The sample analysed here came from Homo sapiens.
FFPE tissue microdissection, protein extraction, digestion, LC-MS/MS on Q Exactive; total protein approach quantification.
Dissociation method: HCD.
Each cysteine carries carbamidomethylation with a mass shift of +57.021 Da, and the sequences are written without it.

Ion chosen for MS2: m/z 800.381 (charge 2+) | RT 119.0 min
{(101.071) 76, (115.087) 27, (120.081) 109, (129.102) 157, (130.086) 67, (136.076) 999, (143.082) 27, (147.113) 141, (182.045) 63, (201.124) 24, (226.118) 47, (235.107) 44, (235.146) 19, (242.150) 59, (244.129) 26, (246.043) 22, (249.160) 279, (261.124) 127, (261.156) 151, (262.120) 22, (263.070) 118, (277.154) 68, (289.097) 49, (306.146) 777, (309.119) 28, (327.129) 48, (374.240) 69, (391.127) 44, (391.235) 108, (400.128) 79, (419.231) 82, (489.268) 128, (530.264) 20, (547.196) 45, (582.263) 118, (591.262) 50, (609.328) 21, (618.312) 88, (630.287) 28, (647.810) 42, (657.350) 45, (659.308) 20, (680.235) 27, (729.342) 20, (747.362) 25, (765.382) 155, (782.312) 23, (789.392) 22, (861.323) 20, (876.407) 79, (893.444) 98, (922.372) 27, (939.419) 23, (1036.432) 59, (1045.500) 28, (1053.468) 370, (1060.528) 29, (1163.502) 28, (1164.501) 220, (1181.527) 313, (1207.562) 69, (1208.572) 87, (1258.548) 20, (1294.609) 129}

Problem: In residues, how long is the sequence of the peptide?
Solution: Residues: 13.

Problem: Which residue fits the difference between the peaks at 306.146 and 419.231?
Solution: The gap is 113.085, which matches leucine or isoleucine (L/I), residue mass 113.084.

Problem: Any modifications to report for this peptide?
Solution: None to report.

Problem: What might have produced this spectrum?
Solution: AAYIQCQFEDLNK
Probability correct: 99%

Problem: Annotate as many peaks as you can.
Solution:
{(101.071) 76 [imm(Q)], (115.087) 27 [a(2)], (120.081) 109 [imm(F)], (129.102) 157 [y(1)-H2O], (130.086) 67 [y(1)-NH3], (136.076) 999 [imm(Y)], (143.082) 27 [b(2)], (147.113) 141 [y(1)], (182.045) 63 [?], (201.124) 24 [?], (226.118) 47 [?], (235.107) 44 [int(AY)], (235.146) 19 [?], (242.150) 59 [int(IQ)], (244.129) 26 [y(2)-NH3], (246.043) 22 [?], (249.160) 279 [int(YI-CO)], (261.124) 127 [?], (261.156) 151 [y(2)], (262.120) 22 [?], (263.070) 118 [?], (277.154) 68 [int(YI)], (289.097) 49 [int(QC)], (306.146) 777 [b(3)], (309.119) 28 [?], (327.129) 48 [?], (374.240) 69 [y(3)], (391.127) 44 [?], (391.235) 108 [a(4)], (400.128) 79 [?], (419.231) 82 [b(4)], (489.268) 128 [y(4)], (530.264) 20 [b(5)-NH3], (547.196) 45 [?], (582.263) 118 [y(9)-H2O 2+], (591.262) 50 [y(9) 2+], (609.328) 21 [?], (618.312) 88 [y(5)], (630.287) 28 [?], (647.810) 42 [y(10) 2+], (657.350) 45 [?], (659.308) 20 [?], (680.235) 27 [?], (729.342) 20 [y(11) 2+], (747.362) 25 [y(6)-H2O], (765.382) 155 [y(6)], (782.312) 23 [?], (789.392) 22 [?], (861.323) 20 [?], (876.407) 79 [y(7)-NH3], (893.444) 98 [y(7)], (922.372) 27 [?], (939.419) 23 [?], (1036.432) 59 [y(8)-NH3], (1045.500) 28 [?], (1053.468) 370 [y(8)], (1060.528) 29 [?], (1163.502) 28 [?], (1164.501) 220 [y(9)-NH3], (1181.527) 313 [y(9)], (1207.562) 69 [?], (1208.572) 87 [?], (1258.548) 20 [?], (1294.609) 129 [y(10)]}

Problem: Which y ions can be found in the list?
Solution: y1, y2, y3, y4, y5, y6, y7, y8, y9, y10 and y11.

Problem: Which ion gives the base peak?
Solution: m/z 136.076 is imm(Y): the immonium ion of tyrosine.

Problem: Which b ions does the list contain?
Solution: b2, b3 and b4.